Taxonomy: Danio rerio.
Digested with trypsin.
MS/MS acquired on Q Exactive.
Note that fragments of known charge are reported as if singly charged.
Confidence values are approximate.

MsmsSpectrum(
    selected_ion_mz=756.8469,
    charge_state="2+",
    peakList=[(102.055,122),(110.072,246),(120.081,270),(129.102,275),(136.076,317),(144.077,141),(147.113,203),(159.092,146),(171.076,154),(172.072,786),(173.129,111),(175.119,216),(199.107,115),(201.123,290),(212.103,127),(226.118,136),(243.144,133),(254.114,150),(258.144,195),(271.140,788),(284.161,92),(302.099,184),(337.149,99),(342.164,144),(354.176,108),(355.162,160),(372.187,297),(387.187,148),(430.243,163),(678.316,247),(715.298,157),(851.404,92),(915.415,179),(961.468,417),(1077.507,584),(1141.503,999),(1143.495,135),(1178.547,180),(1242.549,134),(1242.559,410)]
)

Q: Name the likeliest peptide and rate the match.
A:
- NGVTPESIEEM[Oxidation]YK 0.99

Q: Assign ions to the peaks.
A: y9 (1141.50), b3 (271.14), b2 (172.07), y9-CH4SO (1077.51), y10 (1242.56), Imm-Y (136.08), b4 (372.19), int(VT) (201.12), y1-H2O (129.10), y1 (147.11), int(GVT) (258.14), y7 (915.42), b4-NH3 (355.16), y5 (715.30), b3-NH3 (254.11), a2 (144.08), a3 (243.14), Imm-E (102.06), int(TP) (199.11), int(VT-CO) (173.13), b4-H2O (354.18)

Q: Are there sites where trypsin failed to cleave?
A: Missed sites: 0.

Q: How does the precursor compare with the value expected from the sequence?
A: Calculated m/z 756.8480 implies an error of -1.4 ppm.

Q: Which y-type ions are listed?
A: y1, y5, y7, y9 and y10.